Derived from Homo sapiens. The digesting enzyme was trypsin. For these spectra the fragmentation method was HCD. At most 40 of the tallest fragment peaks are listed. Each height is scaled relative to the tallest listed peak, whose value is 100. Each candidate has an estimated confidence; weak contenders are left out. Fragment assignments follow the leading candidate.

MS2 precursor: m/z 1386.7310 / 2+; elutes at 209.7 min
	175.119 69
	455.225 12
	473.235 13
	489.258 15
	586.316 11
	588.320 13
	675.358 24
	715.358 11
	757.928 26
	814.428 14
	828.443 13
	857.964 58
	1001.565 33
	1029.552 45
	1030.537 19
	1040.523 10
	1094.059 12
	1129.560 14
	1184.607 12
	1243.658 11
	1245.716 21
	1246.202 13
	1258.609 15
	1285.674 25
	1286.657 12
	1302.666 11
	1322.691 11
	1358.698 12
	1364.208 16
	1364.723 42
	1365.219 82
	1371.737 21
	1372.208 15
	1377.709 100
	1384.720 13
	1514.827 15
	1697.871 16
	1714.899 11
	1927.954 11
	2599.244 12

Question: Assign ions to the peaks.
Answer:
  175.119 y1
  455.225 b6-18
  473.235 b6
  489.258 y3
  586.316 b7
  588.320 y4
  675.358 y5
  715.358 b8
  757.928 y13(2+)
  814.428 y6-17
  828.443 b9
  857.964 y15(2+)
  1001.565 y8
  1029.552 y18(2+)
  1040.523 b11-18
  1094.059 y19(2+)
  1129.560 b12
  1184.607 y10-17
  1243.658 y22(2+)
  1258.609 b13
  1285.674 y11-17
  1302.666 y11
  1322.691 y24(2+)
  1377.709 p-18(2+)
  1384.720 y12-17
  1514.827 y13
  1697.871 y15-17
  1714.899 y15
  1927.954 y17-17

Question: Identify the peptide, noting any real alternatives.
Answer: GAASSVLELTEAELVTAEAVRSVWQR 99%

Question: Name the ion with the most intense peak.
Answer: Peak m/z 1377.709 -> p-18(2+): the whole peptide after loss of water.

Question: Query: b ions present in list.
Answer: b6, b7, b8, b9, b12 and b13.

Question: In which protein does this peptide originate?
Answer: Cytosolic 10-formyltetrahydrofolate dehydrogenase (ALDH1L1, O75891), residues 308 to 333.